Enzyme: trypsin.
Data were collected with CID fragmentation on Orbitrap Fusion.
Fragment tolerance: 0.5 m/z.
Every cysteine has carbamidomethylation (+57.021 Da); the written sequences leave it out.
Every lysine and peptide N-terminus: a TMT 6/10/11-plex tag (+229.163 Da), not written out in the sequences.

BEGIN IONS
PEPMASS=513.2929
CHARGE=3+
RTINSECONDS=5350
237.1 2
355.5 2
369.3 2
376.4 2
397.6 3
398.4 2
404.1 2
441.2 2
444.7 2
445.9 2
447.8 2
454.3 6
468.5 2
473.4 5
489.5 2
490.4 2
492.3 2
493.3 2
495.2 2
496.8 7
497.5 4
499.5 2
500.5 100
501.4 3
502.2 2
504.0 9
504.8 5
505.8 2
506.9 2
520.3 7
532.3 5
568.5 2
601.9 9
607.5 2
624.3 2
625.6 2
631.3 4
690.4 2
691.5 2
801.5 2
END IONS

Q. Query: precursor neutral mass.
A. (m/z − 1.00728) × 3 = 1536.857 Da.

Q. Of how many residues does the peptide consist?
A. 12 residues.

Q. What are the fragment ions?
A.
| m/z | ion |
|---|---|
| 532.3 | y4 |
| 631.3 | y5 |
| 801.5 | y7 |
| 369.3 | b5++ |
| 454.3 | b7++ |
| 504.0 | b8++ |
| 625.6 | b10++ |

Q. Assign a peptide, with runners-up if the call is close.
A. HGSLIGLVQDNR (prob. 99%)